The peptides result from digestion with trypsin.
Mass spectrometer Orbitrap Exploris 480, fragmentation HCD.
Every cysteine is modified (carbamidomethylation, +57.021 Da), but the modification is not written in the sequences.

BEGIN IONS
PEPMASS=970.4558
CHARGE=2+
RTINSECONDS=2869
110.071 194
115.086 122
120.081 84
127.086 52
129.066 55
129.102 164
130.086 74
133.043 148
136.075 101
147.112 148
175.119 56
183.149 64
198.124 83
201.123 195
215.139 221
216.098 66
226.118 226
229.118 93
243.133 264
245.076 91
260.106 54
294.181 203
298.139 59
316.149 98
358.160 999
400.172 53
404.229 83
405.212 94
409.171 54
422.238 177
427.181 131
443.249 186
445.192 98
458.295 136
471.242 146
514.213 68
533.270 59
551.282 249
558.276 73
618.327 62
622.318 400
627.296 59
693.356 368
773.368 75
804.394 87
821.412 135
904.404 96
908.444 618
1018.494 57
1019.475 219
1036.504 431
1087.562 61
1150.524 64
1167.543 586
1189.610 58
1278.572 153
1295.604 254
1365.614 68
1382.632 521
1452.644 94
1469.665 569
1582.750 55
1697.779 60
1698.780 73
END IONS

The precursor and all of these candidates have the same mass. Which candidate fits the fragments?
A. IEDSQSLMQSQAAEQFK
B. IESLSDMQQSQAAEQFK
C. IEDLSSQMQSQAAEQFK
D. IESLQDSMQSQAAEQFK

Result: C, IEDLSSQMQSQAAEQFK. b and y ions that find a matching peak: 17 for A, 14 for B, 21 for C and 15 for D.

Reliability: 99%
Fragment ions: {"b3": 358.160, "y8": 908.444, "y10": 1167.543, "y13": 1469.665, "y12": 1382.632, "y9": 1036.504, "y5": 622.318, "y6": 693.356, "b2": 243.133, "y11": 1295.604, "y4": 551.282, "a2": 215.139, "y9-17": 1019.475, "y2": 294.181, "internal-LS": 201.123, "a4": 443.249, "y3": 422.238, "y1-18": 129.102, "y11-17": 1278.572, "y1": 147.112, "b4": 471.242, "y7": 821.412, "internal-DLS": 316.149, "internal-EDLS": 445.192, "b8": 904.404, "y3-17": 405.212, "y13-17": 1452.644, "internal-DL": 229.118, "internal-ED": 245.076, "y7-17": 804.394, "immonium F": 120.081, "y3-18": 404.229, "b7": 773.368, "y1-17": 130.086, "b5": 558.276, "y15 iso1": 1698.780, "y12-17": 1365.614, "internal-SQ": 216.098, "y10-17": 1150.524, "y15": 1697.779, "y4-18": 533.270, "b6-18": 627.296, "internal-DLS-18": 298.139, "y9-18": 1018.494, "y14": 1582.750, "internal-QM": 260.106}